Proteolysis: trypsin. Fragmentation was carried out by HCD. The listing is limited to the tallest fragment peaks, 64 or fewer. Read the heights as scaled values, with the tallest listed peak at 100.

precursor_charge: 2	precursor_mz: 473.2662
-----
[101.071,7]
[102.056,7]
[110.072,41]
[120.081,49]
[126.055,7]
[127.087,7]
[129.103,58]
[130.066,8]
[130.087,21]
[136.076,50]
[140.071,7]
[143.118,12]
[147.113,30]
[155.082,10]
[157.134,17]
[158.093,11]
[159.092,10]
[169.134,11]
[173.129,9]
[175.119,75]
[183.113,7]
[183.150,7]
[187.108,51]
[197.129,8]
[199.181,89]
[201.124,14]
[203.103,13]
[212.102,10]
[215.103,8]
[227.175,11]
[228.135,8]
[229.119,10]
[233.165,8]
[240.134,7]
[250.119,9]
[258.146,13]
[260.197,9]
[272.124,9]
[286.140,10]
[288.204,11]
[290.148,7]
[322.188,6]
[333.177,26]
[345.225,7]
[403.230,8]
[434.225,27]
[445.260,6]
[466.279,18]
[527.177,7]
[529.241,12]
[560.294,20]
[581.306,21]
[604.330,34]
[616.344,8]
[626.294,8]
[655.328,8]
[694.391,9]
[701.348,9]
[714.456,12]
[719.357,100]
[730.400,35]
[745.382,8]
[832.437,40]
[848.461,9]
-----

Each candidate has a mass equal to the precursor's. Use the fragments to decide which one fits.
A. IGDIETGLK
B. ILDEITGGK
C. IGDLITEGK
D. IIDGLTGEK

IIDGLTGEK, candidate D. Compare the matched b and y ions: 4 for A, 5 for B, 5 for C and 7 for D.

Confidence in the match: 99%
Fragment annotation:
immonium E 102.056
y1-H2O 129.103
y1-NH3 130.087
y1 147.113
a2 199.181
b2 227.175
y2-H2O 258.146
int(IDG) 286.140
y3 333.177
y4 434.225
y6 604.330
y7-H2O 701.348
y7 719.357
y8 832.437